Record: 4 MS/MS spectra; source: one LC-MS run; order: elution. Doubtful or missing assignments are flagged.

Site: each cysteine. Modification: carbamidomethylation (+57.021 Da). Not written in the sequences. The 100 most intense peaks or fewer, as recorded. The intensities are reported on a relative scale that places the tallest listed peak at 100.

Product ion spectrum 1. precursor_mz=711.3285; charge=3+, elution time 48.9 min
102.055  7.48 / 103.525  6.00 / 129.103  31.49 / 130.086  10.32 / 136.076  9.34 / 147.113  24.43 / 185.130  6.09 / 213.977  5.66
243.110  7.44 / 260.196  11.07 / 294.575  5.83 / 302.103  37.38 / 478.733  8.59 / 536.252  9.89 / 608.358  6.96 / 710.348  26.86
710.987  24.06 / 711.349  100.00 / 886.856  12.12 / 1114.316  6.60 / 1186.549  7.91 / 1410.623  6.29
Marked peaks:
imm. E: 102.055
y1-H2O: 129.103
y1-NH3: 130.086
y1: 147.113
y2: 260.196
y8++: 478.733
y9++: 536.252
precursor+++: 710.987
b15++: 886.856
Suggested sequence: KNQNSMELDDSHDEEVLK picked at isotope +1, probability 90%
PTMs: none; Share of listed intensity explained: 38%; Observed mass: 2130.964 Da (M+1 peak)

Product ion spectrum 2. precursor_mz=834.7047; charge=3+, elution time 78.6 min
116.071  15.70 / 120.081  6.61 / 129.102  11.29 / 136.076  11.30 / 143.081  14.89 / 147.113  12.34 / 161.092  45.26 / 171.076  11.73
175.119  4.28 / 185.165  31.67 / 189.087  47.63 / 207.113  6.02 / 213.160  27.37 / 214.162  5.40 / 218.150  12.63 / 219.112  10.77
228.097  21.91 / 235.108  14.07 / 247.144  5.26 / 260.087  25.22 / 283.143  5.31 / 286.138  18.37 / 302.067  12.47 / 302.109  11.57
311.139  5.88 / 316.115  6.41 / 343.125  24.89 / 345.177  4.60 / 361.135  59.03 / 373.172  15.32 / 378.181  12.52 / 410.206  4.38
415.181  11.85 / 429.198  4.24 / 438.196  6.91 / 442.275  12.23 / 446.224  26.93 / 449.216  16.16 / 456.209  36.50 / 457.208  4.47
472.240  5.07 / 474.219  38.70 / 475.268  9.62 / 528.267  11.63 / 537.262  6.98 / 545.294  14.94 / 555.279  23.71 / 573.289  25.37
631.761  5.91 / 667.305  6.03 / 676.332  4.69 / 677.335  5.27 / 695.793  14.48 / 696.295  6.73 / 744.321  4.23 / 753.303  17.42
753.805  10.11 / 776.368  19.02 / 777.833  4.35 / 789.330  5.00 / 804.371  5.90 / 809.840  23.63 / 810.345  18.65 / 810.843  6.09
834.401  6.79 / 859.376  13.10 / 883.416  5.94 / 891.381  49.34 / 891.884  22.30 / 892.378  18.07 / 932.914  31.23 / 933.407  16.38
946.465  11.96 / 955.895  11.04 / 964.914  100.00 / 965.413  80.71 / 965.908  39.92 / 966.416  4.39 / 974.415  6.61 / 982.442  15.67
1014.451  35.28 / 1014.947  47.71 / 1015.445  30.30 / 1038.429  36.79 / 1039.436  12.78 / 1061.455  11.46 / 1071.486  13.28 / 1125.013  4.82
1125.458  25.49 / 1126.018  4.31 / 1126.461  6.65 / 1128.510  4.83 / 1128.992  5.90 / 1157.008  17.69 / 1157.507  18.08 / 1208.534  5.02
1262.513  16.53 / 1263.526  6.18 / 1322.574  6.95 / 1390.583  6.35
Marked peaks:
imm. F: 120.081
y1-H2O: 129.102
imm. Y: 136.076
y1: 147.113
a2: 161.092
b2-H2O: 171.076
int. LV-CO: 185.165
b2: 189.087
int. LV: 213.160
int. LV 13C: 214.162
y2: 218.150
b3-H2O: 228.097
int. VF: 247.144
int. SGD: 260.087
int. FY-CO: 283.143
int. GDL: 286.138
int. FY: 311.139
b4-H2O: 343.125
b4: 361.135
int. SGDL: 373.172
y3: 378.181
int. VFY: 410.206
a5: 446.224
y4: 449.216
b5-H2O: 456.209
b5-H2O 13C: 457.208
b5: 474.219
a6: 545.294
b6-H2O: 555.279
b6: 573.289
y11++: 631.761
y13++: 695.793
y13++ 13C: 696.295
y14++: 753.303
y14++ 13C: 753.805
y15++: 809.840
y15++ 13C: 810.345
y15++ 13C2: 810.843
y16-CH4SO++: 859.376
b8: 883.416
y16++: 891.381
y16++ 13C: 891.884
y16++ 13C2: 892.378
y17-CH4SO++: 932.914
y17-CH4SO++ 13C: 933.407
y17-H2O++: 955.895
y17++: 964.914
y17++ 13C: 965.413
y17++ 13C2: 965.908
y17++ 13C3: 966.416
y18-CH4SO++: 982.442
y18++: 1014.451
y18++ 13C: 1014.947
y18++ 13C2: 1015.445
y9: 1038.429
y9 13C: 1039.436
y10-CH4SO: 1061.455
y21-CH4SO++: 1125.013
y10: 1125.458
y10 13C: 1126.461
y20++: 1128.510
y21++: 1157.008
y21++ 13C: 1157.507
y11: 1262.513
y11 13C: 1263.526
y13: 1390.583
Suggested sequence: TSGDLVFYLDGAHSPESM(+15.99)EACAK picked at isotope +1, probability 99%
PTMs: oxidation on M18; Share of listed intensity explained: 83%; Observed mass: 2501.092 Da (M+1 peak)

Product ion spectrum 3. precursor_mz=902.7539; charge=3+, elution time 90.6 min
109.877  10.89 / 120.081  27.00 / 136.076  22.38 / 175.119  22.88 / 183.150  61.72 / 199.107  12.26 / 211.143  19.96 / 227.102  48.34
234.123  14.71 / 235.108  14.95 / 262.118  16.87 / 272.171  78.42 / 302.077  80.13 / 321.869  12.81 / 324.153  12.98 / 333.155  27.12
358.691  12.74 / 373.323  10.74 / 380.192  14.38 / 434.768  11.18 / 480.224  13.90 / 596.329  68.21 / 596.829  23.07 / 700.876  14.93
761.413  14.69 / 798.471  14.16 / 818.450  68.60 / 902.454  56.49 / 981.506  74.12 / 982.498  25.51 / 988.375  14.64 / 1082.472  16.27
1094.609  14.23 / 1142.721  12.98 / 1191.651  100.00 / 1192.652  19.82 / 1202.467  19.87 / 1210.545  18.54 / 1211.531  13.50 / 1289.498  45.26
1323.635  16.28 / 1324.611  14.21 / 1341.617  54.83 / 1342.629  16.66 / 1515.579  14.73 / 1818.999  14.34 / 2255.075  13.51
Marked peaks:
imm. F: 120.081
imm. Y: 136.076
y1: 175.119
int. PI-CO: 183.150
int. PE-CO: 199.107
int. PI: 211.143
int. PE: 227.102
int. NF-CO: 234.123
int. NF: 262.118
y2: 272.171
int. PEP: 324.153
y10++: 596.329
y10++ 13C: 596.829
y7: 818.450
y8: 981.506
b9: 988.375
y9: 1094.609
y10: 1191.651
y10 13C: 1192.652
b11: 1202.467
b12: 1289.498
b14: 1515.579
Suggested sequence: N(+0.98)DNSHGTNFVDSPEPIYGTQFLPR, probability 35%; alternatively NDN(+0.98)SHGTNFVDSPEPIYGTQFLPR, probability 25%; alternatively NDNSHGTN(+0.98)FVDSPEPIYGTQFLPR, probability 25%
Observed mass: 2705.240 Da

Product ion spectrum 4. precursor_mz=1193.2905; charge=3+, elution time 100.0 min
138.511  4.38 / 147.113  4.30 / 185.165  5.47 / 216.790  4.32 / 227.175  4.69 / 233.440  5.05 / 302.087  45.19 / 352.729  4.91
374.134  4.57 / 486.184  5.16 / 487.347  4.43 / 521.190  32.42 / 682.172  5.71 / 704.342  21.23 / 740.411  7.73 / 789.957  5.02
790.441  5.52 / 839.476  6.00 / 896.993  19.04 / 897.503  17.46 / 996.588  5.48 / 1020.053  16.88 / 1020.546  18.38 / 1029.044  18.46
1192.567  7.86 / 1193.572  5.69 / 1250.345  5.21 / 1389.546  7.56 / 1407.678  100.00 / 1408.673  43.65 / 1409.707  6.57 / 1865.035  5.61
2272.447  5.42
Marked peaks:
y1: 147.113
a2: 185.165
int. LI: 227.175
y13++: 704.342
b13++: 740.411
b14++: 789.957
b15++: 839.476
b16++: 896.993
b16++ 13C: 897.503
b18-H2O++: 1020.053
b18-H2O++ 13C: 1020.546
b18++: 1029.044
y13: 1407.678
y13 13C: 1408.673
Suggested sequence: VLSSVFEKHPELIVVDYTIPSAVNDNAELYSK picked at isotope +1, probability 60%
Observed mass: 3576.850 Da (M+1 peak)

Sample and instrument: The sample originates from Arabidopsis thaliana. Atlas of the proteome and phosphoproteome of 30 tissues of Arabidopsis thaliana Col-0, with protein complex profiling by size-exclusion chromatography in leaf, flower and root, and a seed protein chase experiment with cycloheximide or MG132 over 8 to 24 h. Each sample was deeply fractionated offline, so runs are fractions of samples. Sample details: strain: Columbia-0; genotype: wild type. Digestion of the proteins employed trypsin. Instrument = Q Exactive HF; fragmentation = HCD.